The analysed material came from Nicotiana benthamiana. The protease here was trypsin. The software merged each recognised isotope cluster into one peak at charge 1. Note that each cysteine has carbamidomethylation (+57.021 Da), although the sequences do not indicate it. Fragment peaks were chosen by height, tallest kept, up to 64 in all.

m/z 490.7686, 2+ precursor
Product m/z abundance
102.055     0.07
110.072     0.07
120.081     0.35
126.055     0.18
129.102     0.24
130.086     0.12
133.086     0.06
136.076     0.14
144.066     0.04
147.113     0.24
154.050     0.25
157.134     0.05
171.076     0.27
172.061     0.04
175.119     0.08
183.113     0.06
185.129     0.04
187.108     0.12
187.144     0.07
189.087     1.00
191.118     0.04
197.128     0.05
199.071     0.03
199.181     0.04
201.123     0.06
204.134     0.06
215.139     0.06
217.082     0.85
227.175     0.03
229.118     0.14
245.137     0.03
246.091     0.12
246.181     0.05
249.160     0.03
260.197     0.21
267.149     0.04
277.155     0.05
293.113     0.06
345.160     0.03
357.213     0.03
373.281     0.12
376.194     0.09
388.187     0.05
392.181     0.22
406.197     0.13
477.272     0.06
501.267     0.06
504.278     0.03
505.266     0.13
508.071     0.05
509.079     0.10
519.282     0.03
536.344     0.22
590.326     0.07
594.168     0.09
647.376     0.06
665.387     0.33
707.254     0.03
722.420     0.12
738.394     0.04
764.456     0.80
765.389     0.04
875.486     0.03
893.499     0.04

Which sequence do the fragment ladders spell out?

Precursor at m/z 490.7686 and 2+, hence neutral mass 979.523 Da.

y ions read from the C-terminal end; the starting point is water plus a proton (19.018):
y1 147.113: +128.095 = K
y2 260.197: +113.084 = L/I
y3 373.281: +113.084 = L/I
y4 536.344: +163.063 = Y
y5 665.387: +129.043 = E
y6 764.456: +99.069 = V
y7 893.499: +129.043 = E
Mass difference, last y ion to MH+: 87.03 = S

Spectrum assigned to SEVEYLLK (calc. 979.523 Da). Caveat: nothing in these steps tells L from I.

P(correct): 99%
Fragment ions: {"102.055": "imm E", "129.102": "y1-H2O", "130.086": "y1-NH3", "136.076": "imm Y", "147.113": "y1", "189.087": "a2", "199.071": "b2-H2O", "199.181": "int LL-CO", "201.123": "int EV-CO", "217.082": "b2", "227.175": "int LL", "229.118": "int EV", "249.160": "int YL-CO", "260.197": "y2", "277.155": "int YL", "293.113": "int EY", "373.281": "y3", "388.187": "int EYL-H2O", "392.181": "int VEY", "406.197": "int EYL", "505.266": "int VEYL", "519.282": "int EYLL", "536.344": "y4", "647.376": "y5-H2O", "665.387": "y5", "764.456": "y6", "875.486": "y7-H2O", "893.499": "y7"}